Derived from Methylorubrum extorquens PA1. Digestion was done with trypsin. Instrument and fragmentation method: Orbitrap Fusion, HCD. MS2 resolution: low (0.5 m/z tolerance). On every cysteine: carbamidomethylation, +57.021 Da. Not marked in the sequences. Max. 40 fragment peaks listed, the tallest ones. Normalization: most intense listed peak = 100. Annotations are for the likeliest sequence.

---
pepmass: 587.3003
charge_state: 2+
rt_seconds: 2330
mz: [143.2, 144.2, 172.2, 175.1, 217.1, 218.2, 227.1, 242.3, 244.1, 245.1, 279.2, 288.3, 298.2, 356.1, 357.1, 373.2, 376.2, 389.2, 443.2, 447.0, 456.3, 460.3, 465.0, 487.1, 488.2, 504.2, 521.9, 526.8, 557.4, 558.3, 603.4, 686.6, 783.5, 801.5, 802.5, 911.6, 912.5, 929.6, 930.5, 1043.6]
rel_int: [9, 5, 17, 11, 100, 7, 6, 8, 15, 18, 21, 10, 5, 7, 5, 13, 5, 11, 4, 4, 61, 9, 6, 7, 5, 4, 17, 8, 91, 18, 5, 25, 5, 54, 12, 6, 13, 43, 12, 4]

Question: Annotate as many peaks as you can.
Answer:
175.1,y1
288.3,y2
389.2,y3
460.3,y4
557.4,y5
279.2,y5++
686.6,y6
801.5,y7
929.6,y8
521.9,y9++
245.1,b2
373.2,b3
443.2,y4-NH3
783.5,y7-H2O
911.6,y8-H2O
912.5,y8-NH3
456.3,y8-H2O++
227.1,b2-H2O
356.1,b3-NH3
217.1,a2
558.3,y5 M+1
802.5,y7 M+1
930.5,y8 M+1

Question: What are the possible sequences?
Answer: MLQDEPATLR
How sure: 99%

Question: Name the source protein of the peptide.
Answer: Carbamoyl phosphate synthase small chain (carA, A0AAX3WGI1), residues 1 to 10.

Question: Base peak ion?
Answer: m/z 217.1 is identified as a2, representing the first 2 residues (ML), charge 1+, minus CO.